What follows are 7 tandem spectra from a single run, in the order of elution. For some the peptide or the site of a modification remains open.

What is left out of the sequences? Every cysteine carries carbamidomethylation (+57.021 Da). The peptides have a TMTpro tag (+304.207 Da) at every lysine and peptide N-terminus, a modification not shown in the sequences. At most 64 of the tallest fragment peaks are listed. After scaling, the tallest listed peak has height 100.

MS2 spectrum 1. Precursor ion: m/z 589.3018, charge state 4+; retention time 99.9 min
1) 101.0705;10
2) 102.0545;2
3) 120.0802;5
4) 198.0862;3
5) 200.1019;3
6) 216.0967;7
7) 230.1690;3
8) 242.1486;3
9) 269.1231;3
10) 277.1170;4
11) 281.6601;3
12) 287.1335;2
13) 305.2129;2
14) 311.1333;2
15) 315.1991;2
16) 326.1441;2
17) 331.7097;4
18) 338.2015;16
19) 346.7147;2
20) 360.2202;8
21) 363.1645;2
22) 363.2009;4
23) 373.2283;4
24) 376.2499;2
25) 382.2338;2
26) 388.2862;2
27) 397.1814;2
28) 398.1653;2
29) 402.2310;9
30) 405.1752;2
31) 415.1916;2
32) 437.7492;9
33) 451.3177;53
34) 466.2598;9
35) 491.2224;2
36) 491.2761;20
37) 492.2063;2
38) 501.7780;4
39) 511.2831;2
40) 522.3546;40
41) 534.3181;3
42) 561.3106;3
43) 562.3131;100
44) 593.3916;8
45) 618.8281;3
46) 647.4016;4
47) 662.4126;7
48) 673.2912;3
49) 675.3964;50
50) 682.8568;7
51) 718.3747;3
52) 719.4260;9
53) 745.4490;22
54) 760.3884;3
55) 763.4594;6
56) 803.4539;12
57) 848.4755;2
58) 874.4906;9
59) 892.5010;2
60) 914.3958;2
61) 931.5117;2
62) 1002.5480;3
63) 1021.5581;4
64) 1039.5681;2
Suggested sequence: ADALQAGASQFETS[Phospho]AAK
Assignment confidence: 99%
Residues the ladder does not order: S9-T13
Identified fragments:
* 562.31 = b3
* 451.32 = y1
* 675.40 = b4
* 522.35 = y2
* 491.28 = b2
* 803.45 = b5
* 101.07 = Q immonium
* 874.49 = b6
* 593.39 = y3
* 662.41 = y4-H3PO4
* 216.10 = int. SQ
* 763.46 = y5-H3PO4
* 120.08 = F immonium
* 647.40 = a4
* 331.71 = y4-H3PO4^2
* 277.12 = int. FE
* 1002.55 = b8
* 200.10 = int. QA
* 534.32 = a3
* 242.15 = int. LQ
* 198.09 = int. SQ-H2O
* 269.12 = int. ASQ-H2O
* 760.39 = y4
* 363.16 = int. SQF
* 305.21 = cleaved tag
* 376.25 = b1
* 931.51 = b7
* 382.23 = y5-H3PO4^2
* 287.13 = int. ASQ
* 892.50 = y6-H3PO4
* 405.18 = int. QFE
* 102.05 = E immonium
* 492.21 = int. SQFE
* 1039.57 = y7-H3PO4

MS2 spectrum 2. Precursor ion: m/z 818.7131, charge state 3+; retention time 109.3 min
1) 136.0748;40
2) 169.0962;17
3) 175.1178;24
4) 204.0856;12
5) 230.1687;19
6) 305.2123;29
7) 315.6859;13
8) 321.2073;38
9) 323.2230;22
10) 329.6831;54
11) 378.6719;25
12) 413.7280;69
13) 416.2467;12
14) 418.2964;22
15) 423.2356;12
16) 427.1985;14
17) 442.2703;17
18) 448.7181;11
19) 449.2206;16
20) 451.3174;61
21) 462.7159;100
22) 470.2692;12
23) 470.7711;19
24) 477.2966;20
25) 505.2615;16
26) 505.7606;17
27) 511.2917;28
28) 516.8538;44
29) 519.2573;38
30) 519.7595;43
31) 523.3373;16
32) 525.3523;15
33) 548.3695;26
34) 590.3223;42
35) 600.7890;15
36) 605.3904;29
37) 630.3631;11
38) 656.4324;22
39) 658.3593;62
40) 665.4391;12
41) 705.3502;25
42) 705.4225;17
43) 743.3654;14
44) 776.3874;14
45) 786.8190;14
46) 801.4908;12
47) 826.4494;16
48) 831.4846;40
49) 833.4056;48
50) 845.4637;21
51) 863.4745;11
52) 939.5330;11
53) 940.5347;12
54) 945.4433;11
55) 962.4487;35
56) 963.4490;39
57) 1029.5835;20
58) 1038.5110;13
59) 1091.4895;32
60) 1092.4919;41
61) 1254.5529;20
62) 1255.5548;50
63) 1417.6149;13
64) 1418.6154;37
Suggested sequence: HS[Phospho]FPALYYEEGADSLSQR
Assignment confidence: 98%
Residues the ladder does not order: S2-F3, S14-Q17
Identified fragments:
* 462.72 = b5^2
* 413.73 = b5-H3PO4^2
* 658.36 = b3-H3PO4
* 329.68 = b3-H3PO4^2
* 833.41 = y8
* 519.76 = b6^2 13C
* 590.32 = y5
* 1092.49 = y10 13C
* 136.07 = Y immonium
* 963.45 = y9 13C
* 519.26 = b6^2
* 962.45 = y9
* 1091.49 = y10
* 305.21 = cleaved tag
* 511.29 = b2-H3PO4
* 378.67 = b3^2
* 705.35 = y6
* 175.12 = y1
* 1254.55 = y11
* 169.10 = int. PA
* 442.27 = b1
* 826.45 = b5-H3PO4
* 600.79 = b7^2
* 427.20 = b4^2
* 776.39 = y7
* 1417.61 = y12
* 940.53 = b6-H3PO4 13C
* 470.27 = b6-H3PO4^2
* 939.53 = b6-H3PO4

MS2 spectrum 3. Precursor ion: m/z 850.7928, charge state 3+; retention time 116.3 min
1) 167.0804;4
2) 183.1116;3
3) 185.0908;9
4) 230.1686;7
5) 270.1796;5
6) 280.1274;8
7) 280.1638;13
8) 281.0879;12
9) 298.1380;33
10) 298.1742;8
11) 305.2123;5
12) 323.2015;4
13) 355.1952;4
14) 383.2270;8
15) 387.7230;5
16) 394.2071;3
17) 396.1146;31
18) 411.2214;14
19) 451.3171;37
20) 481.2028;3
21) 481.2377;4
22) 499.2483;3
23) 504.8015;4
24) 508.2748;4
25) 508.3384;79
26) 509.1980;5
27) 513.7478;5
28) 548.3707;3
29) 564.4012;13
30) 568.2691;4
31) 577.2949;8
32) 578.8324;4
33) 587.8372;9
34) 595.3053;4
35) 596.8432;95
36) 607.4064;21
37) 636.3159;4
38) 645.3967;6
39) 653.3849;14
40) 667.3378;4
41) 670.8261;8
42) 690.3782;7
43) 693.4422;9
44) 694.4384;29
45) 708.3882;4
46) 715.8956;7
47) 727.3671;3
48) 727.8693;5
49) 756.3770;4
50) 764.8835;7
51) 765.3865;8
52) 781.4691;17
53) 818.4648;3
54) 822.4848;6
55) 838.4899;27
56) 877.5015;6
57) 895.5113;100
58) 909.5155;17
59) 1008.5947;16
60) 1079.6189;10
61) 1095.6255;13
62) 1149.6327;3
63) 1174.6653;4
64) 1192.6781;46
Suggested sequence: RTT[Phospho]EATLNSLGISEELK
Assignment confidence: 60%
Runners-up: RT[Phospho]TEATLNSLGISEELK, probability 35%
Positional isomers that this scan does not fully resolve.
Identified fragments (best match):
* 451.32 = y1
* 909.52 = y5
* 564.40 = y2
* 1079.62 = y7
* 693.44 = y3
* 670.83 = b9-H2O^2
* 765.39 = b11^2 13C
* 764.88 = b11^2
* 715.90 = b11-H3PO4^2
* 645.40 = b3-H3PO4
* 822.48 = y4
* 305.21 = cleaved tag
* 513.75 = b6-H2O^2
* 387.72 = b4-H3PO4^2
* 727.87 = b10-H2O^2 13C
* 323.20 = b3-H3PO4^2
* 756.38 = b11-NH3^2
* 636.32 = b8^2
* 727.37 = b10-H2O^2

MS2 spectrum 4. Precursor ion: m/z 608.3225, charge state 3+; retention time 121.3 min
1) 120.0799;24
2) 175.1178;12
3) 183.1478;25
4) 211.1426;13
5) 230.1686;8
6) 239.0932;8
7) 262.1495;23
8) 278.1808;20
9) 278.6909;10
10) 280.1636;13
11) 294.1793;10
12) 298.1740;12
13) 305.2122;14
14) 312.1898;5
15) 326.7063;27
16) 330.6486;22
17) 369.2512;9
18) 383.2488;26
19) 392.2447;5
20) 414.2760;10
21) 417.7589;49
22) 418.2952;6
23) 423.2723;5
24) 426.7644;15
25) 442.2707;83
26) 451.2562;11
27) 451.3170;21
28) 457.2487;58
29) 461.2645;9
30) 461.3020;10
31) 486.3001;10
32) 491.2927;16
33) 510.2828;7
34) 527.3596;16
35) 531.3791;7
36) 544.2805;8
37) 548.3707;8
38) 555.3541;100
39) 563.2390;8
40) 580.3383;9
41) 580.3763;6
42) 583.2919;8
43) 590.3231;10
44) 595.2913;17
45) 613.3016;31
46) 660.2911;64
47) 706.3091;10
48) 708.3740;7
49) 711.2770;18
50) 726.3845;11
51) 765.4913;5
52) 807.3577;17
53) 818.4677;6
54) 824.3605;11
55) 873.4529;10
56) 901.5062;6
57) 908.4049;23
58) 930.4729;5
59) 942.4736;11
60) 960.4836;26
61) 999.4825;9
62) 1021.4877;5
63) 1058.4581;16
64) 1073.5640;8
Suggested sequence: HLPLSFLS[Phospho]SPGQR
Assignment confidence: 65%
Runners-up: HLPLSFLSS[Phospho]PGQR, probability 30%
Positional isomers that this scan does not fully resolve.
Identified fragments (best match):
* 555.35 = b2
* 442.27 = b1
* 457.25 = y4
* 417.76 = b5-H2O^2
* 613.30 = y6-H3PO4
* 326.71 = b3^2
* 960.48 = y9-H3PO4
* 383.25 = b4^2
* 183.15 = int. LP-CO
* 120.08 = F immonium
* 278.18 = b2^2
* 711.28 = y6
* 1058.46 = y9
* 491.29 = b6-H2O^2
* 527.36 = a2
* 426.76 = b5^2
* 305.21 = cleaved tag
* 280.16 = int. PLS-H2O
* 211.14 = int. LP
* 298.17 = int. PLS
* 175.12 = y1
* 726.38 = y7-H3PO4
* 824.36 = y7
* 873.45 = y8-H3PO4
* 414.28 = a1
* 1073.56 = y10-H3PO4
* 544.28 = y5
* 765.49 = b4

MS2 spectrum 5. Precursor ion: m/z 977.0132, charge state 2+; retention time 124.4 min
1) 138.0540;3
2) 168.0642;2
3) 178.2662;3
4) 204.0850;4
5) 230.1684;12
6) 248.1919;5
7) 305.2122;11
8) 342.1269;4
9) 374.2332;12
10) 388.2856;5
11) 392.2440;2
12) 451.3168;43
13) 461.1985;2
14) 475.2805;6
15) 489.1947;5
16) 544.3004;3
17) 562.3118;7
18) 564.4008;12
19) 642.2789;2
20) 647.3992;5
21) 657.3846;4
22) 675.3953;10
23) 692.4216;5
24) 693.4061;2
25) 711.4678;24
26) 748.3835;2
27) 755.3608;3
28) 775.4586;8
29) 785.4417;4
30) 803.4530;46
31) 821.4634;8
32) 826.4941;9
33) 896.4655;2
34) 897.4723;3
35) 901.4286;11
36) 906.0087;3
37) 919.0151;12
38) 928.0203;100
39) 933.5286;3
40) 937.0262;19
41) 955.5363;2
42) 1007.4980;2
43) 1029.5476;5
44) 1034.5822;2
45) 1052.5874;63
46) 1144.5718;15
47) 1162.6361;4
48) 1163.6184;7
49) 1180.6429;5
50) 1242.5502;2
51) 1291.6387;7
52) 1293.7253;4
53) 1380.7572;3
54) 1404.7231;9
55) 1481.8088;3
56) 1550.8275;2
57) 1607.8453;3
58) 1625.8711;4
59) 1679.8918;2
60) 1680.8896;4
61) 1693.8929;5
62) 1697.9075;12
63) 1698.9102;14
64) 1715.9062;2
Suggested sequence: S[Phospho]TSLQPEDFIK
Assignment confidence: 75%
Runners-up: ST[Phospho]SLQPEDFIK, probability 25%
Positional isomers that this scan does not fully resolve.
Identified fragments (best match):
* 928.02 = prec-H3PO4^2
* 1052.59 = y6
* 803.45 = b5-H3PO4
* 451.32 = y1
* 711.47 = y3
* 1144.57 = b8-H3PO4
* 564.40 = y2
* 305.21 = cleaved tag
* 901.43 = b5
* 675.40 = b4-H3PO4
* 826.49 = y4
* 1404.72 = b10-H3PO4
* 562.31 = b3-H3PO4
* 1163.62 = y7-NH3
* 1291.64 = b9-H3PO4
* 475.28 = b2-H3PO4
* 1029.55 = b7-H3PO4
* 1180.64 = y7
* 489.19 = int. PEDF
* 342.13 = int. PED
* 1293.73 = y8
* 1162.64 = y7-H2O
* 1380.76 = y9
* 1481.81 = y10
* 755.36 = b4-H2O
* 642.28 = b3-H2O
* 955.54 = y5
* 1242.55 = b8
* 1034.58 = y6-H2O

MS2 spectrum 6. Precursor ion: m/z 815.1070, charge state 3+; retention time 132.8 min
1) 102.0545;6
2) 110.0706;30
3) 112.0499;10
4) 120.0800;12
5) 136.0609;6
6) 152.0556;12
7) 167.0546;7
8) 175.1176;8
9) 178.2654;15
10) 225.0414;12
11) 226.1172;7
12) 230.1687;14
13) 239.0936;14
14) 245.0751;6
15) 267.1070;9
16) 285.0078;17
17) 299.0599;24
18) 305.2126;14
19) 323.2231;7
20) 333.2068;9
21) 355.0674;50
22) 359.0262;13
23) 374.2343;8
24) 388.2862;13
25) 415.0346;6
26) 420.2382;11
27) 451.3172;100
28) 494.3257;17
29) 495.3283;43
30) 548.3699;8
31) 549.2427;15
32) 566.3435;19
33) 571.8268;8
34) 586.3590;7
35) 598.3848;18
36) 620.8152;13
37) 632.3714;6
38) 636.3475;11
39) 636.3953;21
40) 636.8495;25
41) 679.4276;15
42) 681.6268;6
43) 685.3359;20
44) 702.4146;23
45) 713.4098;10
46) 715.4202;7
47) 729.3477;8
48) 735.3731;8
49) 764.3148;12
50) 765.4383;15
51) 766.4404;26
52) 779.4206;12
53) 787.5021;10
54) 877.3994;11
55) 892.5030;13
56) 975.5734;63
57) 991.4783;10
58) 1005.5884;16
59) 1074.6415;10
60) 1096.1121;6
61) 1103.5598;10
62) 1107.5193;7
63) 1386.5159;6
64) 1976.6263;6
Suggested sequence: S[Phospho]YEILLHEVPIEGQK
Assignment confidence: 98%
Residues the ladder does not order: S1-E3, P10-I11, G13-Q14
Identified fragments:
* 451.32 = y1
* 975.57 = y6
* 110.07 = H immonium
* 636.40 = y3
* 685.34 = b8^2
* 1005.59 = b6-H3PO4
* 765.44 = y4
* 305.21 = cleaved tag
* 892.50 = b5-H3PO4
* 620.82 = b7^2
* 779.42 = b4-H3PO4
* 764.31 = b3
* 636.35 = b8-H3PO4^2
* 877.40 = b4
* 1103.56 = b6
* 1074.64 = y7
* 571.83 = b7-H3PO4^2
* 102.05 = E immonium

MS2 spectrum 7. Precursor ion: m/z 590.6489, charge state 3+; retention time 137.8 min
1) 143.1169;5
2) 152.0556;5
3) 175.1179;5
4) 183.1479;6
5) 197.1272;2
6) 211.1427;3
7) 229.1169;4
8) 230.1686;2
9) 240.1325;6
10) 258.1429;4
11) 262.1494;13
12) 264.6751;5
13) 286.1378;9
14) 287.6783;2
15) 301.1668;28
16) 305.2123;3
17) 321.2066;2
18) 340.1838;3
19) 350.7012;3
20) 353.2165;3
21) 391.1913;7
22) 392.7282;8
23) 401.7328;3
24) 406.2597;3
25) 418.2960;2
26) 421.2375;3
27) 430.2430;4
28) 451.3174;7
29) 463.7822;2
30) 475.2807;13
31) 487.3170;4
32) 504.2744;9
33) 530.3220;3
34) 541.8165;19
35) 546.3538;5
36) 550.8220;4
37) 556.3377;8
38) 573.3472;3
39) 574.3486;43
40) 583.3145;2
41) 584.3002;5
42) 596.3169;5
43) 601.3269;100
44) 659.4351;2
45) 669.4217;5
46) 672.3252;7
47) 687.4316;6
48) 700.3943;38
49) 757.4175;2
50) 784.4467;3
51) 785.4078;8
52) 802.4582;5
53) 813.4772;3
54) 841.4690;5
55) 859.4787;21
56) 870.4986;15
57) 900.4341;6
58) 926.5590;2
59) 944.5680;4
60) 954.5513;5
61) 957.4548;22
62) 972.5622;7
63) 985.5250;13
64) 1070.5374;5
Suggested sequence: TS[Phospho]VLDGIVPIESR
Assignment confidence: 95%
Residues the ladder does not order: S2-V3
Identified fragments:
* 601.33 = y5
* 574.35 = b3-H3PO4
* 700.39 = y6
* 301.17 = y5^2
* 957.45 = b6
* 859.48 = b6-H3PO4
* 870.50 = y8
* 262.15 = y2
* 475.28 = b2-H3PO4
* 985.53 = y9
* 286.14 = int. LDG
* 504.27 = y4
* 785.41 = b4
* 391.19 = y3
* 672.33 = b3
* 972.56 = b7-H3PO4
* 183.15 = int. PI-CO
* 900.43 = b5
* 687.43 = b4-H3PO4
* 1070.54 = b7
* 802.46 = b5-H3PO4
* 175.12 = y1
* 584.30 = y5-NH3
* 229.12 = int. LD
* 340.18 = int. PIE
* 406.26 = b1
* 305.21 = cleaved tag
* 211.14 = int. PI
* 813.48 = y7
* 350.70 = y6^2
* 757.42 = a4
* 583.31 = y5-H2O
* 197.13 = int. VP

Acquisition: Sample details: fraction: 1. Protease: trypsin. Method used for fragmentation: HCD.